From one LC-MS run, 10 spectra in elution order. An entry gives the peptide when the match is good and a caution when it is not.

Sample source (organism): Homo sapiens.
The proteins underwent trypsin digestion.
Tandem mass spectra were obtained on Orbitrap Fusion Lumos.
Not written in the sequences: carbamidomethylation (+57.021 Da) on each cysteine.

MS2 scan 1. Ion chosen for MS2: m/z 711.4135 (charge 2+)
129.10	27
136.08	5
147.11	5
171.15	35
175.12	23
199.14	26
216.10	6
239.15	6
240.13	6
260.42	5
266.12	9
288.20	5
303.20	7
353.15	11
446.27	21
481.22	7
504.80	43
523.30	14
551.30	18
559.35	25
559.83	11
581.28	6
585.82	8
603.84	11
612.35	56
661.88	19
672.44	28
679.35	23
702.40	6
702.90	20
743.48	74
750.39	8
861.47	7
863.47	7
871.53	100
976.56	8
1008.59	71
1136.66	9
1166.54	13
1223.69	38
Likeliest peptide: unassigned

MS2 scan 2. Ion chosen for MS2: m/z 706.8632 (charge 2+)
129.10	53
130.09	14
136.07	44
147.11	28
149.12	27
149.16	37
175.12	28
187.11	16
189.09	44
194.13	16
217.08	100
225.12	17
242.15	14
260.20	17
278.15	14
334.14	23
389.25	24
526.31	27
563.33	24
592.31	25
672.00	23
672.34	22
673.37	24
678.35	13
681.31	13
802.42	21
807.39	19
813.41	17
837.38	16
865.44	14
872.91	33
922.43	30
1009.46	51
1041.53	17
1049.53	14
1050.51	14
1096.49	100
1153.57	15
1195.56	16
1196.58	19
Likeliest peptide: no peptide assigned

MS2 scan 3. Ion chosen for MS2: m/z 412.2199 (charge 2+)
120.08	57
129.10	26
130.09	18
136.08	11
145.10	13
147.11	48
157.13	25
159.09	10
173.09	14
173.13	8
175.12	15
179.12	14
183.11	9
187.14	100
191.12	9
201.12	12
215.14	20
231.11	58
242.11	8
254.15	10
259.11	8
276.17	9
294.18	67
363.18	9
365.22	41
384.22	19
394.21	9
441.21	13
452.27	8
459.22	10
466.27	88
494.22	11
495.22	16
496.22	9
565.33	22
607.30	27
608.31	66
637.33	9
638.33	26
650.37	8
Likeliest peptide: no peptide assigned

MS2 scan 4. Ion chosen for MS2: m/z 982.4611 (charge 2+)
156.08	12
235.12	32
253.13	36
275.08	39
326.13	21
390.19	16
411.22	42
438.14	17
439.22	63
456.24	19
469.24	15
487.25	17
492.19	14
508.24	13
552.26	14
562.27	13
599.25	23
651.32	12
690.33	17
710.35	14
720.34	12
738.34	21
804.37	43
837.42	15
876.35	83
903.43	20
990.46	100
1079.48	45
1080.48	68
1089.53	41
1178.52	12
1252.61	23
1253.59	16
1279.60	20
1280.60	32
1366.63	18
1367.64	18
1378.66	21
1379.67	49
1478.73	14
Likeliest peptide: no peptide assigned

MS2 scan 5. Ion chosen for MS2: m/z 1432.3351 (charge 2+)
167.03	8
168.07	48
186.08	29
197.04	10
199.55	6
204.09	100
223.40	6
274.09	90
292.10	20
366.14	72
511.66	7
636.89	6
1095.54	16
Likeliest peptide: unassigned

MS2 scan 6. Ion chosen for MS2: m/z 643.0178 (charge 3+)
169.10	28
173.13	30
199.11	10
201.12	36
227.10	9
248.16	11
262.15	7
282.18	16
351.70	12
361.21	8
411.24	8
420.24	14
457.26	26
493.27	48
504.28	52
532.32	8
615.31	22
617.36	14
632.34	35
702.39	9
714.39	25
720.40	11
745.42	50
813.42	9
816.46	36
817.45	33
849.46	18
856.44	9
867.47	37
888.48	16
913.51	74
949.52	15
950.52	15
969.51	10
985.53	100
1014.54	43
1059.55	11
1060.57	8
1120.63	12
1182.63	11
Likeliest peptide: none found

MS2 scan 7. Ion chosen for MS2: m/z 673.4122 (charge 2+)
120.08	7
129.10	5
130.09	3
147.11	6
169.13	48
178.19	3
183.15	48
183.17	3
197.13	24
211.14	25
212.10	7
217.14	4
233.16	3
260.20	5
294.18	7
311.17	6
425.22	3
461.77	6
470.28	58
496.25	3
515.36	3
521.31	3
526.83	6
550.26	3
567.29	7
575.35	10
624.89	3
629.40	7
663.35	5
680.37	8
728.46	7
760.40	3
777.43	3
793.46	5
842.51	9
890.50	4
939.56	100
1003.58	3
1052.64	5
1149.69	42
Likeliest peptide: no peptide assigned

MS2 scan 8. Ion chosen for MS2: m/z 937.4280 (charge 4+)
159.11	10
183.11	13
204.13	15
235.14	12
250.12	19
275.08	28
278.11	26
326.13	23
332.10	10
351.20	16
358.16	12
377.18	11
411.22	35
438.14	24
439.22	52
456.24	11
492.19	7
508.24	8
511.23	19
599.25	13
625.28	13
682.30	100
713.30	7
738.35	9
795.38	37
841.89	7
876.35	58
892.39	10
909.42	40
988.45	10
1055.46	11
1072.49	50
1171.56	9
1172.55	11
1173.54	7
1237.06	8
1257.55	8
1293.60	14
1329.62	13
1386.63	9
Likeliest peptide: (pyro)-QVDLCNYVSVNGATAHPHIENDGTVYNIGNCFGK (very strong)
Share of listed intensity explained: 86%
Species: Homo sapiens
Fragment matches:
183.11: a2
204.13: y2
250.12: int(NY-CO)
275.08: int(CN)
278.11: int(NY)
326.13: b3
332.10: int(GNC)
351.20: y3
377.18: int(NYV)
411.22: a4
438.14: int(CNY)
439.22: b4
511.23: y4
599.25: b5
625.28: y5
682.30: y6
713.30: b6
795.38: y7
876.35: b7
909.42: y8
1055.46: y9-NH3
1072.49: y9
1171.56: y10
1172.55: y21++
1257.55: b11-H2O
1293.60: y24++
1329.62: y12
1386.63: y26++

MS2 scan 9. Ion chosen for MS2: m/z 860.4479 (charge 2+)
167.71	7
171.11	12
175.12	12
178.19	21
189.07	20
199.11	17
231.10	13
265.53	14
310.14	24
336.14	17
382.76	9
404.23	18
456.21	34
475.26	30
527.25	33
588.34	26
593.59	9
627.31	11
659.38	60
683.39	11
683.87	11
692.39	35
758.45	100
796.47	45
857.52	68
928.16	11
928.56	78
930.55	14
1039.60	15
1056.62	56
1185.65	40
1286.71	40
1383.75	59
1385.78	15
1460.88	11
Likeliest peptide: unidentified
Part of the spectrum fits: MGFPTEQAVVALAATGR (2+, m/z 859.95): y1 175.12, b2 189.07, b3 336.14, y4 404.23, y5 475.26, y7 659.38, y8 758.45, y9 857.52, y10 928.56, y11 1056.62, y12 1185.65, y13 1286.71, y14 1383.75

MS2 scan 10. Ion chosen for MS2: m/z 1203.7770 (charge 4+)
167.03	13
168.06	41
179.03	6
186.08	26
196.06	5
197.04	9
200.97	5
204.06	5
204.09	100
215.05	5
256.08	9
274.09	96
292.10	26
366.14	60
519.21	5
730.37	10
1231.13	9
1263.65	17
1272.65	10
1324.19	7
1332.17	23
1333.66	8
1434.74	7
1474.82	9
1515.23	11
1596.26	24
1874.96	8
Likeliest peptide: unassigned